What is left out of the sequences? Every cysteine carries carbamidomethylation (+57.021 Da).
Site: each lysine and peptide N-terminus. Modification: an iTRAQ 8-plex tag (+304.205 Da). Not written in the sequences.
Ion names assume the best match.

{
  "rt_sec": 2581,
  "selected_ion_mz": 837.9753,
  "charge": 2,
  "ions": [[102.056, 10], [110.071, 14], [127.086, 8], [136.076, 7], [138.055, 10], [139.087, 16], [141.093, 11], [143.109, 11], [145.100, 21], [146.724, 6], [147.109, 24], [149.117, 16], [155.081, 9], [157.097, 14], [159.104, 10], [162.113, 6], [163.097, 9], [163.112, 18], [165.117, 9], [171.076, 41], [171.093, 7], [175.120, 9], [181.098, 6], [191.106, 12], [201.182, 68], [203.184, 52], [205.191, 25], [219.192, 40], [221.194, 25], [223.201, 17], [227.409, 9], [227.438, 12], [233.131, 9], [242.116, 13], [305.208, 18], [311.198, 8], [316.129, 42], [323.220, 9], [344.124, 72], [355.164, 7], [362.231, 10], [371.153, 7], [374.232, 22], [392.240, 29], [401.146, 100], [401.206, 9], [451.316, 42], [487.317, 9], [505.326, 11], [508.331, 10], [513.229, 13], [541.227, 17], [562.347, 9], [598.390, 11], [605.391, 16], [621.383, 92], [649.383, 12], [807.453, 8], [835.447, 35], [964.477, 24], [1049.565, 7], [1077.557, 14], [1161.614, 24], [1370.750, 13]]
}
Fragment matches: 451.316 is y1; 598.390 is y2; 392.240 is b1; 505.326 is b2; 562.347 is b3; 649.383 is b4; 835.447 is b6; 964.477 is b7; 1077.557 is b8; 487.317 is b2-H2O; 621.383 is a4; 102.056 is imm E; 305.208 is whole tag
Ranking: {"SLGSADELFK": "99%"}
Mods: only the fixed ones
Chemical formula: C61[13C]14H123N17[15N]2O23
Intensity explained: 25%
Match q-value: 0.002
Precursor neutral mass: 1673.936 Da

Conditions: The origin of the sample is Capra hircus. Recorded for this sample: strain: Anhui white goat; material: ovary; itraq mix: prepubertal and pubertal ovaries. Digestion was done with trypsin. Run on Q Exactive HF.